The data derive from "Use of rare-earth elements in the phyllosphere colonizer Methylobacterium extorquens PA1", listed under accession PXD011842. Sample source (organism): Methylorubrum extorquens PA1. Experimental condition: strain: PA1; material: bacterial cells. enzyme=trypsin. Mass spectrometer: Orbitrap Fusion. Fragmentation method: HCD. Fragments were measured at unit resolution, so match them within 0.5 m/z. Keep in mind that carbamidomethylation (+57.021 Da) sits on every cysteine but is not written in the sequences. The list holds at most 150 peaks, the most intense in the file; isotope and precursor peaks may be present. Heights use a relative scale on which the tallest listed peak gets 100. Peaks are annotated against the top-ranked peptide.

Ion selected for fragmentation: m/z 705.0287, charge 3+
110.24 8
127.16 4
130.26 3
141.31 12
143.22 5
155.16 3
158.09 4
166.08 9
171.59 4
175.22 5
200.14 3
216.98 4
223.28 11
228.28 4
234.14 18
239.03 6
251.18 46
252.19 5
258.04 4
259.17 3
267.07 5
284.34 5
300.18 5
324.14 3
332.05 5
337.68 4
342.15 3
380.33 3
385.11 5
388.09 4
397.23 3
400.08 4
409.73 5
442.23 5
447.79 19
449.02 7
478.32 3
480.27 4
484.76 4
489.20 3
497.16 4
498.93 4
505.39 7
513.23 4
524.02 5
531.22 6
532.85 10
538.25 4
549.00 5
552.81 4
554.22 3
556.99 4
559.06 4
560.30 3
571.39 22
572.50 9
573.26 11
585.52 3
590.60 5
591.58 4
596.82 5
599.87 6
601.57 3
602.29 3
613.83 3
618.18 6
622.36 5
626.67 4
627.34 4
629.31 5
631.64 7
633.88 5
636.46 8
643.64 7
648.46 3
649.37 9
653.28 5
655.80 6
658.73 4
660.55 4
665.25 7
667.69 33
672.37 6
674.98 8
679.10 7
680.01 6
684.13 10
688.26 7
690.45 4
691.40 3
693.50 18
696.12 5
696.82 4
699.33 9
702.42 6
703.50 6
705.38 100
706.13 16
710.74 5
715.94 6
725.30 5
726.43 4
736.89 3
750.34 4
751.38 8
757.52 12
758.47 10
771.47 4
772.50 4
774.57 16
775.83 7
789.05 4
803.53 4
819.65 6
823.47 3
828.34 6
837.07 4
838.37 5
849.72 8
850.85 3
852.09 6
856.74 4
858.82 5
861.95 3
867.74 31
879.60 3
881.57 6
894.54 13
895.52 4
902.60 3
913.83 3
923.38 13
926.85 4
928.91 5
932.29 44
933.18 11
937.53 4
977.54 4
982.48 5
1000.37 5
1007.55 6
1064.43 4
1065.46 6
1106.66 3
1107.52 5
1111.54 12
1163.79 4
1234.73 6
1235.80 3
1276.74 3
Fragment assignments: 175.22 = y1+, 571.39 = y5+, 757.52 = y7+, 894.54 = y8+, 447.79 = y8++, 1007.55 = y9+, 532.85 = y10++, 1234.73 = y12+, 618.18 = y12++, 774.57 = y15++, 867.74 = y17++, 932.29 = y18++, 667.69 = y19+++, 251.18 = b2+, 380.33 = b3+, 879.60 = b8+, 1106.66 = b11+, 679.10 = b13++, 158.09 = y1-NH3+, 223.28 = a2+, 923.38 = y18-H2O++ or y18-NH3++, 699.33 = precursor-H2O+++, 110.24 = imm(H), 572.50 = y5+ 13C, 895.52 = y8+ 13C, 1235.80 = y12+ 13C
Sequences that fit:
1. LHEGEAELGLGIHGEPGIER (0.99)
PTMs: none
Formula: C91H145N27O31
Monoisotopic mass: 2112.0600 Da
Explained intensity: 32%
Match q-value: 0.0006
Source protein: Dihydroxyacetone kinase (Glycerone kinase) (dhaK, A0A2N9AWM6)
Location: 205-224
Precursor neutral mass: 2112.064 Da
Order not shown by the fragments: G4-E5, A6-L8, G9-L10, G14-E15, P16-E19